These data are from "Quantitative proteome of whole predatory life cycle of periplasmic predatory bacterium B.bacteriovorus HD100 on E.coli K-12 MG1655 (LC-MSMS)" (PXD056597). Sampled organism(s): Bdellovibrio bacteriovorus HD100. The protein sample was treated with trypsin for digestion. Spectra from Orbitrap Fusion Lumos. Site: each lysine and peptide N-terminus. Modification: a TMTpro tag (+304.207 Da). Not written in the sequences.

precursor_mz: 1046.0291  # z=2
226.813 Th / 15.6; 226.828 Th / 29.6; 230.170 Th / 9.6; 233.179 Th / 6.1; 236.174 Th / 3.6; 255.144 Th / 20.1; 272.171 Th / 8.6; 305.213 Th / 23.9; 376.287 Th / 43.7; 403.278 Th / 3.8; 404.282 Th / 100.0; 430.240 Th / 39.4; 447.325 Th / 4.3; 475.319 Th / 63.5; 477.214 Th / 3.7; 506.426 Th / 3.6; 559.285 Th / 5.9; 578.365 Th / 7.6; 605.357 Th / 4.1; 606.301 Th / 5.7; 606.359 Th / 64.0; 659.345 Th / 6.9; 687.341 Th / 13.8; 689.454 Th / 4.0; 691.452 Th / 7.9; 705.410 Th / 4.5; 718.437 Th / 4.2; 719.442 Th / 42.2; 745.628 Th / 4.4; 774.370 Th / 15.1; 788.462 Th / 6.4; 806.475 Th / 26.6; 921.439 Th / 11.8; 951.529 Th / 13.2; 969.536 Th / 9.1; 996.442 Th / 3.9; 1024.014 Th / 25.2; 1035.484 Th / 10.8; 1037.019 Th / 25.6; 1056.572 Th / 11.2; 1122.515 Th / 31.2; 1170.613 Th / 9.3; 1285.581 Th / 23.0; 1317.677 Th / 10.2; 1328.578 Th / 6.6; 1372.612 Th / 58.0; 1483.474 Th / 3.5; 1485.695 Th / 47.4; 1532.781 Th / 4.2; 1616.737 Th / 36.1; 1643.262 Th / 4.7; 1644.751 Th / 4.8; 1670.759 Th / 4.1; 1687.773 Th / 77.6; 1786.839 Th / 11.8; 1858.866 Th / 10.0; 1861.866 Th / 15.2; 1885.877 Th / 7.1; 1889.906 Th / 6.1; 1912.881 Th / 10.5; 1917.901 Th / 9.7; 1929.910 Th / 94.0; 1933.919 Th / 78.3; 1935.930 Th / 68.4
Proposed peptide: VAMLSYSNFSGAEGTPR
Confidence: 99%
Formula: C85[13C]7H144N22[15N]2O29S
Calculated mass: 2090.0427 Da
Explained intensity: 65%
Bonds covered: 13 of 16
Organism: Bdellovibrio bacteriovorus
Neutral mass: 2090.044 Da
Annotated peaks:
226.813 Th / 15.6 <none>; 226.828 Th / 29.6 <none>; 230.170 Th / 9.6 <none>; 233.179 Th / 6.1 <none>; 236.174 Th / 3.6 <none>; 255.144 Th / 20.1 <y2-NH3>; 272.171 Th / 8.6 <y2>; 305.213 Th / 23.9 <whole tag>; 376.287 Th / 43.7 <a1>; 403.278 Th / 3.8 <none>; 404.282 Th / 100.0 <b1>; 430.240 Th / 39.4 <y4>; 447.325 Th / 4.3 <a2>; 475.319 Th / 63.5 <b2>; 477.214 Th / 3.7 <none>; 506.426 Th / 3.6 <none>; 559.285 Th / 5.9 <y5>; 578.365 Th / 7.6 <a3>; 605.357 Th / 4.1 <none>; 606.301 Th / 5.7 <none>; 606.359 Th / 64.0 <b3>; 659.345 Th / 6.9 <none>; 687.341 Th / 13.8 <y7>; 689.454 Th / 4.0 <none>; 691.452 Th / 7.9 <a4>; 705.410 Th / 4.5 <none>; 718.437 Th / 4.2 <none>; 719.442 Th / 42.2 <b4>; 745.628 Th / 4.4 <none>; 774.370 Th / 15.1 <y8>; 788.462 Th / 6.4 <b5-H2O>; 806.475 Th / 26.6 <b5>; 921.439 Th / 11.8 <y9>; 951.529 Th / 13.2 <b6-H2O>; 969.536 Th / 9.1 <b6>; 996.442 Th / 3.9 <none>; 1024.014 Th / 25.2 <none>; 1035.484 Th / 10.8 <y10>; 1037.019 Th / 25.6 <precursor-H2O(2+)>; 1056.572 Th / 11.2 <b7>; 1122.515 Th / 31.2 <y11>; 1170.613 Th / 9.3 <b8>; 1285.581 Th / 23.0 <y12>; 1317.677 Th / 10.2 <b9>; 1328.578 Th / 6.6 <none>; 1372.612 Th / 58.0 <y13>; 1483.474 Th / 3.5 <none>; 1485.695 Th / 47.4 <y14>; 1532.781 Th / 4.2 <b12>; 1616.737 Th / 36.1 <y15>; 1643.262 Th / 4.7 <none>; 1644.751 Th / 4.8 <none>; 1670.759 Th / 4.1 <y16-NH3>; 1687.773 Th / 77.6 <y16>; 1786.839 Th / 11.8 <none>; 1858.866 Th / 10.0 <none>; 1861.866 Th / 15.2 <none>; 1885.877 Th / 7.1 <none>; 1889.906 Th / 6.1 <none>; 1912.881 Th / 10.5 <none>; 1917.901 Th / 9.7 <none>; 1929.910 Th / 94.0 <none>; 1933.919 Th / 78.3 <none>; 1935.930 Th / 68.4 <none>